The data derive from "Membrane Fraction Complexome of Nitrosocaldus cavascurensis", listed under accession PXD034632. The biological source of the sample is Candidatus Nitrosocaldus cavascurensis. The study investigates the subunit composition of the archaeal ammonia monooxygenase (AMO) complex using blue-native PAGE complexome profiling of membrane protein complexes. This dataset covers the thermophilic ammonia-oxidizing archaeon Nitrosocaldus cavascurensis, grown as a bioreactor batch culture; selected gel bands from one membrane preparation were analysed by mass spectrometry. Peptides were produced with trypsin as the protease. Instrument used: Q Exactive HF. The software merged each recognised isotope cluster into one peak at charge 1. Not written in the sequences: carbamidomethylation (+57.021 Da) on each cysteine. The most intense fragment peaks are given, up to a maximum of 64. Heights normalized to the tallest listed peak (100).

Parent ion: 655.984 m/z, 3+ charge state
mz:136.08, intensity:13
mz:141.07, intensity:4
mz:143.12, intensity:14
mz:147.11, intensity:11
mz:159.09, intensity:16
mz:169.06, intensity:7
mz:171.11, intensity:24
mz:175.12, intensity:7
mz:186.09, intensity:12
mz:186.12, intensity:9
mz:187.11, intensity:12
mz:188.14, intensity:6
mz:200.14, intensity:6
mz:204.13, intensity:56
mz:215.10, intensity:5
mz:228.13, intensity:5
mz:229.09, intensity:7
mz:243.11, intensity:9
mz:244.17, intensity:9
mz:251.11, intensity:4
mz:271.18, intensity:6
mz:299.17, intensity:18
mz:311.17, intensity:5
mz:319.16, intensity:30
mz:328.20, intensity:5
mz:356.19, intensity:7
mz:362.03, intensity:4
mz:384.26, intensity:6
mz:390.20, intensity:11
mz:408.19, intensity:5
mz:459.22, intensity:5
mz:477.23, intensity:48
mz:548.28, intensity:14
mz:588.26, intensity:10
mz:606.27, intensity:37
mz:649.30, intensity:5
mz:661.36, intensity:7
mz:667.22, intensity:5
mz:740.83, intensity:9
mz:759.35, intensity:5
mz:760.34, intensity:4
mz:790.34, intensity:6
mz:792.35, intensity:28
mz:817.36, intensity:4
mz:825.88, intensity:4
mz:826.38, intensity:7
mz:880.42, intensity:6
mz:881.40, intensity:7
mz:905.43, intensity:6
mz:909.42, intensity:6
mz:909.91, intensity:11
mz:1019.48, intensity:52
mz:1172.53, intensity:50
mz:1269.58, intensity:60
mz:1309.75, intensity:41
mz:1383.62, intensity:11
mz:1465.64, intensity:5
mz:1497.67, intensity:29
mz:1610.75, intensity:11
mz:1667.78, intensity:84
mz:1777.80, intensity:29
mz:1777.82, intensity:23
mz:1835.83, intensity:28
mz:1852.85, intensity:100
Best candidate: IGQGLNNPH[+15.9949]NLWESADGK (prob. 0.70); IGQGLNNP[+15.9949]HNLWESADGK (prob. 0.15)
The doubt is over which residue is modified.
From protein: YNCE-like beta-propeller domain-containing protein (NCAV_0415, A0A2K5APS5)
Location: 355-372
Organism: Candidatus Nitrosocaldus
Precursor neutral mass: 1964.930 Da
Annotation under the best match:
- 143.12: a2+
- 147.11: y1+
- 159.09: imm W
- 171.11: b2+
- 186.09: int GQ
- 186.12: y2-H2O+
- 187.11: y2-NH3+
- 200.14: int LN-CO
- 204.13: y2+
- 228.13: int LN
- 229.09: int NN
- 243.11: int GQG
- 251.11: int PH[+15.9949]
- 271.18: a3+
- 299.17: b3+
- 319.16: y3+
- 328.20: a4+
- 356.19: b4+
- 390.20: y4+
- 459.22: y5-H2O+
- 477.23: y5+
- 588.26: y6-H2O+
- 606.27: y6+
- 740.83: y13-NH3++
- 792.35: y7+
- 825.88: y15-NH3++
- 826.38: y15-NH3++ iso1
- 905.43: y8+
- 1019.48: y9+
- 1172.53: y10+
- 1269.58: y11+
- 1383.62: y12+
- 1497.67: y13+
- 1610.75: y14+
- 1667.78: y15+
- 1777.82: y16-H2O+
- 1835.83: y17-NH3+
- 1852.85: y17+